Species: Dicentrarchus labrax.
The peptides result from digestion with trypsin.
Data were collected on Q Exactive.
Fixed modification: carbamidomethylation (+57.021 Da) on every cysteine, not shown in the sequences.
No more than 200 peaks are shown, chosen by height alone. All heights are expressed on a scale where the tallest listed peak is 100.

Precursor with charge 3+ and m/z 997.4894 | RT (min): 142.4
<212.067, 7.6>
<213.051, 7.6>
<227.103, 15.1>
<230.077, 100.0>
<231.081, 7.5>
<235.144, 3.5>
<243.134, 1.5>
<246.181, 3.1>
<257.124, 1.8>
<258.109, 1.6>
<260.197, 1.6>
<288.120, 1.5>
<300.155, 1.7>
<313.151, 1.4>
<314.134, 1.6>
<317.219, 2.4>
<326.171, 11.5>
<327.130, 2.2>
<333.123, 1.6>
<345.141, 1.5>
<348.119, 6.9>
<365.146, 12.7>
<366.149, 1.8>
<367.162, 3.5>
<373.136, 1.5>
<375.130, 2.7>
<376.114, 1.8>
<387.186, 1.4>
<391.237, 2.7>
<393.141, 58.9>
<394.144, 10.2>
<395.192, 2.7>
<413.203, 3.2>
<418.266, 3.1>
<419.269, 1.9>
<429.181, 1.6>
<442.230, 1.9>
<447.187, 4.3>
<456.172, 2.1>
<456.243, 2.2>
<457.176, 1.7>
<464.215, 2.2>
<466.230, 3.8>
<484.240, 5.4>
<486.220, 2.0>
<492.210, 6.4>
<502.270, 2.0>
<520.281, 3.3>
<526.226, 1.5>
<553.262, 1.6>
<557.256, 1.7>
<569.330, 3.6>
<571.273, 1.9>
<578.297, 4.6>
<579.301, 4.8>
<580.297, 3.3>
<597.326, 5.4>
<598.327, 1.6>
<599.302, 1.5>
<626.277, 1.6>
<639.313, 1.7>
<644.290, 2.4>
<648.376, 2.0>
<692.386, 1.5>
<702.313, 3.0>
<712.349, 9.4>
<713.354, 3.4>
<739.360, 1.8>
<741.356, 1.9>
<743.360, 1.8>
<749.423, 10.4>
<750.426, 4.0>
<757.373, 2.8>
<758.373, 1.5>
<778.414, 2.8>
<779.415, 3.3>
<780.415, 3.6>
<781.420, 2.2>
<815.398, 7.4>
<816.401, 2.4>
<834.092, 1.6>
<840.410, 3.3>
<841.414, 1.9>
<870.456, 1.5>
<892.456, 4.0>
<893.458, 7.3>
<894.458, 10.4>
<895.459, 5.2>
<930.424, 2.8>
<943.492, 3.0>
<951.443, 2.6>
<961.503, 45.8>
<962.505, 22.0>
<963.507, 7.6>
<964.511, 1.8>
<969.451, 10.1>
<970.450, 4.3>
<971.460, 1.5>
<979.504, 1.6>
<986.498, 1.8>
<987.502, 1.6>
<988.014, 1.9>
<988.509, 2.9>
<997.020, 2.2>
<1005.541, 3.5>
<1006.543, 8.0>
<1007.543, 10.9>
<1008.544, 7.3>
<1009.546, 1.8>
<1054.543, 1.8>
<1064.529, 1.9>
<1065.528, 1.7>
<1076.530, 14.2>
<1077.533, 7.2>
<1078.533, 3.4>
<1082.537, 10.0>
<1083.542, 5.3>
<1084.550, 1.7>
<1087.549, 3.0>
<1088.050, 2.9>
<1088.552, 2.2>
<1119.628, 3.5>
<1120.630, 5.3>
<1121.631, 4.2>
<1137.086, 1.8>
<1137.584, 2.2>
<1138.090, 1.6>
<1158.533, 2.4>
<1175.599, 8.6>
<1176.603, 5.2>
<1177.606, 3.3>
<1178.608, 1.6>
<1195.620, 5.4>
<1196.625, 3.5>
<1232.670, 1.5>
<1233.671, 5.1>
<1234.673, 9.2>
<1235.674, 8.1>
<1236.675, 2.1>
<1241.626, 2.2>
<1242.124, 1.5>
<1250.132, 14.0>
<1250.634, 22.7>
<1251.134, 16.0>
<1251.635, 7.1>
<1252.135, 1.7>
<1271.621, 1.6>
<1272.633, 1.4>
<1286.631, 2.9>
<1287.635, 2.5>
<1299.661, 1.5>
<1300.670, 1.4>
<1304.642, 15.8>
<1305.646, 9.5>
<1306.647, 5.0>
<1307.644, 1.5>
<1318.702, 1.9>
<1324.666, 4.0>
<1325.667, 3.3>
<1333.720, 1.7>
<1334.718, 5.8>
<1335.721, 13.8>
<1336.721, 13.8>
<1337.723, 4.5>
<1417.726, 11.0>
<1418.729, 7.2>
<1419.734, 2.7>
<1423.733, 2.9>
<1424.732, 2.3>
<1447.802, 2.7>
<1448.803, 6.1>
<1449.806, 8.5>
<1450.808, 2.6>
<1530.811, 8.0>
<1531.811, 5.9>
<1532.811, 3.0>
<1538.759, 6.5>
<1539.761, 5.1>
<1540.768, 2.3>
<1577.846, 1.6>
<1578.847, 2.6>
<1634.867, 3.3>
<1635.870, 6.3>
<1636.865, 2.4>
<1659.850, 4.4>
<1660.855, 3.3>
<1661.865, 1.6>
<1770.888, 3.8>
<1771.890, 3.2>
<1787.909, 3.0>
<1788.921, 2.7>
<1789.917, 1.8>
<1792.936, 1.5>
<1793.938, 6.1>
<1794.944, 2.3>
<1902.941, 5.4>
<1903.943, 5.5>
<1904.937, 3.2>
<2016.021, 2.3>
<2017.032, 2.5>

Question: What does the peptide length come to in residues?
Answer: It contains 26 residues.

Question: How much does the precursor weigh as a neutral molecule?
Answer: It is 2989.446 Da, since (m/z − 1.00728) × 3 gives that value.

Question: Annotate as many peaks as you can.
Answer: {"260.20": "y2", "391.24": "y3", "520.28": "y4", "648.38": "y5", "749.42": "y6", "961.50": "y8", "1076.53": "y9", "1175.60": "y10", "1304.64": "y11", "1417.73": "y12", "1530.81": "y13", "1659.85": "y14", "1787.91": "y15", "894.46": "y15 2+", "1902.94": "y16", "2016.02": "y17", "1087.55": "y19 2+", "1137.09": "y20 2+", "1250.13": "y22 2+", "1299.66": "y23 2+", "230.08": "b2", "393.14": "b3", "492.21": "b4", "502.27": "y4-H2O", "943.49": "y8-H2O", "579.30": "y10-H2O 2+", "1286.63": "y11-H2O", "1770.89": "y15-NH3", "1241.63": "y22-NH3 2+", "212.07": "b2-H2O", "213.05": "b2-NH3", "375.13": "b3-H2O", "376.11": "b3-NH3", "365.15": "a3", "464.22": "a4", "227.10": "internal PE", "243.13": "internal EL", "258.11": "internal QE", "300.16": "internal ALD", "314.13": "internal PDT", "326.17": "internal VPE", "373.14": "internal DQE", "387.19": "internal EVSA", "413.20": "internal PEVS", "442.23": "internal PDTK", "484.24": "internal PEVSA", "486.22": "internal LDQE", "571.27": "internal PDTKE", "597.33": "internal PEVSAL", "702.31": "internal PDTKEM", "231.08": "b2 M+1", "366.15": "a3 M+1", "394.14": "b3 M+1", "598.33": "internal PEVSAL M+1", "750.43": "y6 M+1", "962.51": "y8 M+1", "963.51": "y8 M+2", "964.51": "y8 M+3", "1077.53": "y9 M+1", "1078.53": "y9 M+2", "1088.05": "y19 2+ M+1", "1088.55": "y19 2+ M+2", "1137.58": "y20 2+ M+1", "1138.09": "y20 2+ M+2", "1176.60": "y10 M+1", "1177.61": "y10 M+2", "1178.61": "y10 M+3", "1242.12": "y22-NH3 2+ M+1", "1250.63": "y22 2+ M+1", "1251.13": "y22 2+ M+2", "1251.64": "y22 2+ M+3", "1287.64": "y11-H2O M+1", "1305.65": "y11 M+1", "1306.65": "y11 M+2", "1307.64": "y11 M+3", "1418.73": "y12 M+1", "1419.73": "y12 M+2", "1531.81": "y13 M+1", "1532.81": "y13 M+2", "1660.86": "y14 M+1", "1661.87": "y14 M+2", "1771.89": "y15-NH3 M+1", "1788.92": "y15 M+1", "1789.92": "y15 M+2", "1903.94": "y16 M+1", "1904.94": "y16 M+2", "2017.03": "y17 M+1"}

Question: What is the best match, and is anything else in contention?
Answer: DNYVPEVSALDQELIEVDPDTKEMLK (99%)

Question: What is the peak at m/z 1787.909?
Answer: m/z 1787.909: y15, the last 15 residues (QELIEVDPDTKEMLK), charge 1+.

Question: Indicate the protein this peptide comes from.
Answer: Small ribosomal subunit protein eS17 (zgc:114188, A0A8P4KQ87), residues 82 to 107.

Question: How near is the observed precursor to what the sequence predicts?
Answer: The calculated m/z comes out at 997.4899, for an error of -0.5 ppm.